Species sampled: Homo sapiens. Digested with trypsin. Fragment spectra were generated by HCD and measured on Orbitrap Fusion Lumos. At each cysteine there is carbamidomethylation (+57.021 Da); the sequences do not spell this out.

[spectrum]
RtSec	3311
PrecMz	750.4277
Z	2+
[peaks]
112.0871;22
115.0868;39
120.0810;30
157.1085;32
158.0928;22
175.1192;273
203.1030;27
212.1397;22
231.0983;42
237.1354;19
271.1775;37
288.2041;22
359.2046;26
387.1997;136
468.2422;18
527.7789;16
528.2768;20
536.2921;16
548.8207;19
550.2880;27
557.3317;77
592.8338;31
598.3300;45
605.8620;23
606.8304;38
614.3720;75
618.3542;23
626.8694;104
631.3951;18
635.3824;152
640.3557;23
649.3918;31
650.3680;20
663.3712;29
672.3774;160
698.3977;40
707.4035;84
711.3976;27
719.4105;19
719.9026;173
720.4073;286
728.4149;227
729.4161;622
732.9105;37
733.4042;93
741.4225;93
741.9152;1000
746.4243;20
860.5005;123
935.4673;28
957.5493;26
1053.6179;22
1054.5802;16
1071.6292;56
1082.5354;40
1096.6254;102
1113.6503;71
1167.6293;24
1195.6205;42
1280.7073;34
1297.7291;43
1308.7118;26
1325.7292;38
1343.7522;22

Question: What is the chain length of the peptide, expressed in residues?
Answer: Length: 12 residues.

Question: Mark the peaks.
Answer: 175.1192 is y1+ +R, 288.2041 is y2+ +I, 860.5005 is y7+, 1113.6503 is y9+ +PR, 557.3317 is y9++, 635.3824 is y10++ +R, 231.0983 is b2+ +TE, 387.1997 is b3+ +R, 640.3557 is b5+ +PR, 550.2880 is b9++, 606.8304 is b10++ +I, 1325.7292 is b11+ +I, 663.3712 is b11++, 157.1085 is y1-H2O+, 158.0928 is y1-NH3+, 271.1775 is y2-NH3+, 631.3951 is y5-H2O+, 746.4243 is y6-NH3+, 1096.6254 is y9-NH3+, 548.8207 is y9-NH3++, 626.8694 is y10-NH3++, 935.4673 is b8-NH3+, 468.2422 is b8-NH3++, 1082.5354 is b9-NH3+, 1195.6205 is b10-NH3+, 1308.7118 is b11-NH3+, 203.1030 is a2+, 359.2046 is a3+, 741.4225 is prec-H2O++, 741.9152 is prec-NH3++, 112.0871 is imm(R-NH3), 120.0810 is imm(F)

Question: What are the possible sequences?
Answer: TERPRPNTFIIR, probability 99%

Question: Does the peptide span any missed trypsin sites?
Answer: No missed sites.

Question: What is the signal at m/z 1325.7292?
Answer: Peak at m/z 1325.7292, assigned b11+: the first 11 residues (TERPRPNTFII), charge 1+.

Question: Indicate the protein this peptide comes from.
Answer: RAC-alpha serine/threonine-protein kinase (AKT1, P31749), residues 65 to 76.

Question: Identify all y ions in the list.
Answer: y1, y2, y7, y9 and y10.